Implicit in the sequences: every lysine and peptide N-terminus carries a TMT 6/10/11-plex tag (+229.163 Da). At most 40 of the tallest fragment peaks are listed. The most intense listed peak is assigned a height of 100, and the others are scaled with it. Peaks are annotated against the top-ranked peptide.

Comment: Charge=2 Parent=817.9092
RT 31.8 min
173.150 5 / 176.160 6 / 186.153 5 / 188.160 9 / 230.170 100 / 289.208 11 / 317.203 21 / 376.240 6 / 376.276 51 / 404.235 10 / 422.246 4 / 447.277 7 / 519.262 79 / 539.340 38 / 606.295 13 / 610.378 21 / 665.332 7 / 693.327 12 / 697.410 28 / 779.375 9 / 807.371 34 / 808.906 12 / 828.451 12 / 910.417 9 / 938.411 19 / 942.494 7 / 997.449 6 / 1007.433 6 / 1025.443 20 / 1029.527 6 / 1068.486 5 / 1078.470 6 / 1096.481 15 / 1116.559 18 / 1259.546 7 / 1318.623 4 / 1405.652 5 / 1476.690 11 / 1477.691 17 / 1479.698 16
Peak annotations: y1 +K 376.276, y2 +Y 539.340, y3 +A 610.378, y4 +S 697.410, y5 +M 828.451, y6 +N 942.494, y7 +S 1029.527, y8 +S 1116.559, y10 +SD 1318.623, b1 +S 317.203, b2 +S 404.235, b3 +D 519.262, b4 +S 606.295, b5 +S 693.327, b6 +N 807.371, b7 +M 938.411, b8 +S 1025.443, b9 +A 1096.481, b10 +Y 1259.546, b8-H2O 1007.433, b9-H2O 1078.470, a1 289.208, a2 376.240, a5 665.332, a6 779.375, a7 910.417, a8 997.449, a9 1068.486, precursor-H2O^2 808.906, whole tag 230.170
Candidates, best first:
* SSDSSNMSAYK	0.99
Calculated mass: 1633.8023 Da; Error: +0.9 ppm; Bonds covered: 10 of 10; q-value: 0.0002; Residues the ladder does not order: none

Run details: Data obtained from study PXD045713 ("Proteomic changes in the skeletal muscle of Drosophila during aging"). Source organism: Drosophila melanogaster. Experimental condition: run type: fraction series; strain: w1118; material: thorax (skeletal muscle), male; mixed conditions: age 1 week and 8 weeks; fraction: 12. Protease for the digest: trypsin. Spectra were acquired by HCD fragmentation; the instrument was Orbitrap Fusion.